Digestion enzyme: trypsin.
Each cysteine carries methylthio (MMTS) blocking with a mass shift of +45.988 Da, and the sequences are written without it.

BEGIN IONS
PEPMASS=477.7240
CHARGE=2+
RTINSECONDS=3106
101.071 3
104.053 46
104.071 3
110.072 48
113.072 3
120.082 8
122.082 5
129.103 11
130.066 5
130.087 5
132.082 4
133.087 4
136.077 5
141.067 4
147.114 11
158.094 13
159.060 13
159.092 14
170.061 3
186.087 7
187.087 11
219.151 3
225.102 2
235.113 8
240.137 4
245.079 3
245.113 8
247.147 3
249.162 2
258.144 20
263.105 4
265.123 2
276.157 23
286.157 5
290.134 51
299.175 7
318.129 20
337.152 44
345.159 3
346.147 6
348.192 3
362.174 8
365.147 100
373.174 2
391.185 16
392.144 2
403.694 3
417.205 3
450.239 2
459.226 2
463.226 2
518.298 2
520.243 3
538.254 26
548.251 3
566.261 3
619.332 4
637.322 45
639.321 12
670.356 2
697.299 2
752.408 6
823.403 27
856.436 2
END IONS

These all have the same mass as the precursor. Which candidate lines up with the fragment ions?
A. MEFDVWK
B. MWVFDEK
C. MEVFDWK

Answer: B
Compare the matched b and y ions: 2 for A, 7 for B and 2 for C.

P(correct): 99%
Ion assignments:
* 104.053 = M immonium
* 120.082 = F immonium
* 129.103 = y(1)-H2O
* 130.087 = y(1)-NH3
* 147.114 = y(1)
* 159.092 = W immonium
* 219.151 = int(VF-CO)
* 245.079 = int(DE)
* 247.147 = int(VF)
* 258.144 = y(2)-H2O
* 263.105 = int(FD)
* 276.157 = y(2)
* 286.157 = int(WV)
* 290.134 = a(2)
* 318.129 = b(2)
* 362.174 = int(VFD)
* 373.174 = y(3)-H2O
* 391.185 = y(3)
* 403.694 = y(6)-NH3++
* 520.243 = y(4)-H2O
* 538.254 = y(4)
* 548.251 = int(WVFD)
* 637.322 = y(5)
* 823.403 = y(6)